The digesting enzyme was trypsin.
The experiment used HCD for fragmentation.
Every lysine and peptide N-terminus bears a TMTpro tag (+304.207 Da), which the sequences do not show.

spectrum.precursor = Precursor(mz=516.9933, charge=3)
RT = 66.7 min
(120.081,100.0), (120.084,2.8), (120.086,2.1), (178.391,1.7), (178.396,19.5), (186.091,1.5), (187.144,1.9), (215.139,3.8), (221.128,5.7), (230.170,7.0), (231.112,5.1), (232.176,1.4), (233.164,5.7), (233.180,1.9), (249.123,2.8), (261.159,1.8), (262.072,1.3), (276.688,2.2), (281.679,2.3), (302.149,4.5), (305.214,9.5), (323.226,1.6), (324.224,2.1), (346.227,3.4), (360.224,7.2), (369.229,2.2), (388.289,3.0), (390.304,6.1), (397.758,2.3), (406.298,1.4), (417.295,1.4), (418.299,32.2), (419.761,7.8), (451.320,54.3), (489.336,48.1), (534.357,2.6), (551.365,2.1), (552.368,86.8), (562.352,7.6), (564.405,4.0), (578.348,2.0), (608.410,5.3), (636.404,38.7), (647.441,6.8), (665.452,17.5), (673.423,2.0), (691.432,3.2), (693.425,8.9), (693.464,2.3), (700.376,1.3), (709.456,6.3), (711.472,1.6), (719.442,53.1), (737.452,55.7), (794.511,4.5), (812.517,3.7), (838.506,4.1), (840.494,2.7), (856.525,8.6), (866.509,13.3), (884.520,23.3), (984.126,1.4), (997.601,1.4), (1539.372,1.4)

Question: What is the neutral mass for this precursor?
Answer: The expression (m/z − 1.00728) × 3 evaluates to 1547.958 Da.

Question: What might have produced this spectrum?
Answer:
1. IAFTFLTK [confident]

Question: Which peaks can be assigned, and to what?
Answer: Imm-F at 120.081, internal LT-CO at 187.144, internal LT at 215.139, internal FT-CO at 221.128, internal FT-H2O at 231.112, internal FL-CO at 233.164, internal FT at 249.123, internal FL at 261.159, y2^2 at 276.688, whole tag at 305.214, y3-H2O^2 at 324.224, a1 at 390.304, y4-H2O^2 at 397.758, b1 at 418.299, y1 at 451.320, b2 at 489.336, y2-H2O at 534.357, y2 at 552.368, a3 at 608.410, b3 at 636.404, y3-H2O at 647.441, y3 at 665.452, a4 at 709.456, b4-H2O at 719.442, b4 at 737.452, y4-H2O at 794.511, y4 at 812.517, a5 at 856.525, b5-H2O at 866.509, b5 at 884.520, b6 at 997.601

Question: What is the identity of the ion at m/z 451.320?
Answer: The ion observed at m/z 451.320 is y1. It represents the last residue (K), charge 1+.